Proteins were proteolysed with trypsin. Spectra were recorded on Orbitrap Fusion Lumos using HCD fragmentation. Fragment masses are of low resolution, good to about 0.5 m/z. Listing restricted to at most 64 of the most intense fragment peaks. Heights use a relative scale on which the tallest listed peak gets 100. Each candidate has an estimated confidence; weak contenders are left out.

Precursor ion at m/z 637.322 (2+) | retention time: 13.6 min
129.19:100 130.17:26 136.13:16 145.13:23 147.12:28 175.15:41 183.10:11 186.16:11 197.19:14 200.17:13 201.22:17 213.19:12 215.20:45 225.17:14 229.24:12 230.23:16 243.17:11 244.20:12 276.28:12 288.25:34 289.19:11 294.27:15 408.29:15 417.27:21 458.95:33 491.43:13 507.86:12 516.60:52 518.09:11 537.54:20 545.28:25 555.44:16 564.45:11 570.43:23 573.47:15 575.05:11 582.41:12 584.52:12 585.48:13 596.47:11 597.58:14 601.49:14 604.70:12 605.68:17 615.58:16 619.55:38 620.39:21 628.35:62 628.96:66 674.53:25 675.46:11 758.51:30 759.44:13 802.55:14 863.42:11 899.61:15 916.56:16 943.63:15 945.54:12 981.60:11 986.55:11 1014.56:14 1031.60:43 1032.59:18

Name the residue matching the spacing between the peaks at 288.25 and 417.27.
The separation is 129.02, consistent with glutamate (E) at residue mass 129.04.

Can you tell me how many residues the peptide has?
A total of 10 residues.

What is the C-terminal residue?
Arginine, i.e. R.

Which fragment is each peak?
175.15 → y1
215.20 → a2
225.17 → b2-H2O
243.17 → b2
288.25 → y2
417.27 → y3
458.95 → y7 2+
516.60 → y8 2+
545.28 → y4
628.35 → parent-H2O 2+
674.53 → y5
675.46 → y5 isotope
802.55 → y6
916.56 → y7
986.55 → b8
1014.56 → y8-NH3
1031.60 → y8
1032.59 → y8 isotope

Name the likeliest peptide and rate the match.
EIDNQEKEIR
Estimated confidence: very high

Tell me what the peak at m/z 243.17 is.
The peak at m/z 243.17 is assigned to b2, which represents the first 2 residues (EI), charge 1+.

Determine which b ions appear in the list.
b2 and b8.

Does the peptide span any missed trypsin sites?
1 missed, following K7.